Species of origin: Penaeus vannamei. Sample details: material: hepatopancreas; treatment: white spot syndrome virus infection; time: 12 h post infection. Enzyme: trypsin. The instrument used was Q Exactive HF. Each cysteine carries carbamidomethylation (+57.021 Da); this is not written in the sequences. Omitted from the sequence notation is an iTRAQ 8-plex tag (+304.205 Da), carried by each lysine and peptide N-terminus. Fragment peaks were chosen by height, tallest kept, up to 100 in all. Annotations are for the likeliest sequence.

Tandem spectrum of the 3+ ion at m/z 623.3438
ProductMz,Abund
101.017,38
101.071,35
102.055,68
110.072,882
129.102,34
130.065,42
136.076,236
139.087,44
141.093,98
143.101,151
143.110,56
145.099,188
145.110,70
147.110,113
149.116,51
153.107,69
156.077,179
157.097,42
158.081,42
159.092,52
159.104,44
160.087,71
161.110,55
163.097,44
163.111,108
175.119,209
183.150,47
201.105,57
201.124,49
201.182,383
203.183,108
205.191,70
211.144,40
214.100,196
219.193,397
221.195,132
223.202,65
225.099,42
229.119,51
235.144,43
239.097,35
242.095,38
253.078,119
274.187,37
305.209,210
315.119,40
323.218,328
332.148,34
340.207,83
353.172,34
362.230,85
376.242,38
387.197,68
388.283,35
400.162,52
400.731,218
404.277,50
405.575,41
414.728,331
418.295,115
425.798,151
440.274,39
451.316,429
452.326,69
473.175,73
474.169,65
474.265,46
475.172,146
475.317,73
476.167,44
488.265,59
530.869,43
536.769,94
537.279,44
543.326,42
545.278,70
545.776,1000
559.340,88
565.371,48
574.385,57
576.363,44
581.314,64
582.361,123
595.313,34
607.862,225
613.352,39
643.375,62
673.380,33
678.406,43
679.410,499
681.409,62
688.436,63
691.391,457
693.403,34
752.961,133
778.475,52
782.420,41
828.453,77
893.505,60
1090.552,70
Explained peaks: 451.316 [y1 +K]; 582.361 [y2 +M]; 679.410 [y3 +P]; 340.207 [y3^2]; 778.475 [y4 +V]; 893.505 [y5 +D]; 362.230 [b1 +G]; 475.317 [b2 +I]; 576.363 [b3 +T]; 691.391 [b4 +D]; 828.453 [b5 +H]; 414.728 [b5^2]; 488.265 [b6^2 +F]; 1090.552 [b7 +D]; 545.776 [b7^2]; 595.313 [b8^2 +V]; 673.380 [b4-H2O]; 536.769 [b7-H2O^2]; 400.162 [internal DHF]; 110.072 [immonium H]
Peptide: GITDHFDVPMK
Chance of being right: 0.99
PTMs: only the fixed ones
Mass error: -1.5 ppm
Bonds covered: 10 of 10
Source protein: Serine palmitoyltransferase 1 (C7M84_023997, A0A423U2A2)
Measured neutral mass: 1867.010 Da